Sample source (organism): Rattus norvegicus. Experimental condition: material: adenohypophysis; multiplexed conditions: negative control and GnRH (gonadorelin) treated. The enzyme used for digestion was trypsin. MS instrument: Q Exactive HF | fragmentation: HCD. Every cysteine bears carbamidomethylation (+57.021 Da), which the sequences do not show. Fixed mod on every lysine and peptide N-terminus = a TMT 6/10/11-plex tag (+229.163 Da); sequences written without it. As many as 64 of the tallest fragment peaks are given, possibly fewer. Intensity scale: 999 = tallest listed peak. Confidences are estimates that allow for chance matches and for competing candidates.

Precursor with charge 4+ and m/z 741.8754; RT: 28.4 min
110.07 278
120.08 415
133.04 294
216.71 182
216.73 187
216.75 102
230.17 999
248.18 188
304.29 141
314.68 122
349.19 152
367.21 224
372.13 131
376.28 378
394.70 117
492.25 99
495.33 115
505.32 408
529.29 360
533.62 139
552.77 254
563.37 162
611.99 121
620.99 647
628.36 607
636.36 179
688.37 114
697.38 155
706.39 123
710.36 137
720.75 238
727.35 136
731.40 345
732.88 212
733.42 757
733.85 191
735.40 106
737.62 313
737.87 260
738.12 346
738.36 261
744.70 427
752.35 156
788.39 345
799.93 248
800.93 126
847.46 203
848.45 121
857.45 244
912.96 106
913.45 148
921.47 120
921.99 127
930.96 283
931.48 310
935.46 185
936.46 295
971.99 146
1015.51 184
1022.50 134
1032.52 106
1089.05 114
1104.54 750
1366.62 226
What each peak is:
230.17 intact tag
733.42 y4
1104.54 y7
620.99 b12(3+)
628.36 b4
744.70 b15(3+)
120.08 imm F
505.32 y2
376.28 y1
529.29 b3
738.12 parent-17(4+)+2i
788.39 b5
731.40 y8(2+)
737.62 parent-17(4+)
133.04 imm C(cam)
110.07 imm H
737.87 parent-17(4+)+i
552.77 y7(2+)
799.93 y9(2+)
857.45 y10(2+)
1366.62 b10
367.21 y4(2+)
847.46 y5
935.46 b6
1015.51 y13(2+)
636.36 y3
752.35 b11(2+)
971.99 y12(2+)
533.62 y9(3+)
1022.50 b7
372.13 int PCN
848.45 y10-18(2+)
921.47 y11(2+)
495.33 int HK
1089.05 y14(2+)
912.96 y11-17(2+)
Suggested sequence: NGQVCFSTQDHKPCNPMEK
ID confidence: very high
Elemental formula: C117[13C]12H205N32[15N]3O38S3 | Precursor error: +2.2 ppm | Matched intensity: 71% | Backbone bonds with an ion: 15 of 18 | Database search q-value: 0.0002 | From protein: Protein phosphatase 1B (Ppm1b, P35815) | Residues the ladder does not order: N1-Q3, P13-C14